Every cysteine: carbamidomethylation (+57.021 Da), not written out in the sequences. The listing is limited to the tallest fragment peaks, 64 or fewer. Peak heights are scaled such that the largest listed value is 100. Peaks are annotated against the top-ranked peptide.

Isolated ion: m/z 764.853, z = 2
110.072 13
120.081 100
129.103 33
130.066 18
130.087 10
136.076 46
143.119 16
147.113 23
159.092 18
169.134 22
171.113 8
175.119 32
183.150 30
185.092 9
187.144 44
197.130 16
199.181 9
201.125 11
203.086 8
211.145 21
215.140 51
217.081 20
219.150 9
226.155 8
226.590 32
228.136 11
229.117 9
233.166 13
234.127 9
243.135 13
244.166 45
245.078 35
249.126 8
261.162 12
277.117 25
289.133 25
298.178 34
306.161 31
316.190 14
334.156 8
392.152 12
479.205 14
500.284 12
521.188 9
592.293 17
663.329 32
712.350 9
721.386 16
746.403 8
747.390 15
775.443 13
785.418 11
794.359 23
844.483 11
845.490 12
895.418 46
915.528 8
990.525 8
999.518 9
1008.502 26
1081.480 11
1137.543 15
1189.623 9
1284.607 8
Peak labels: 120.08 [immonium F], 175.12 [y(1)], 217.08 [a(2)], 245.08 [b(2)], 392.15 [b(3)], 479.21 [y(4)], 521.19 [b(4)], 592.29 [y(5)], 663.33 [y(6)], 794.36 [y(7)], 895.42 [y(8)], 1008.50 [y(9)], 1137.54 [y(10)], 1284.61 [y(11)]
Putative IDs:
  DEFELTMALSGCR | good
Elemental formula: C63H101N17O23S2 | Bonds covered: 9 of 12 | Measured neutral mass: 1527.691 Da

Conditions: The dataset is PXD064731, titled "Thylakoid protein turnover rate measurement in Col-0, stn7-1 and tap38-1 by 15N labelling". The sample was obtained from Arabidopsis thaliana. Sample conditions: strain: Col-0; genotype: wild type; treatment: 15N metabolic labelling. Proteins were digested with trypsin. Fragmentation by HCD; spectra measured on Orbitrap Exploris 240.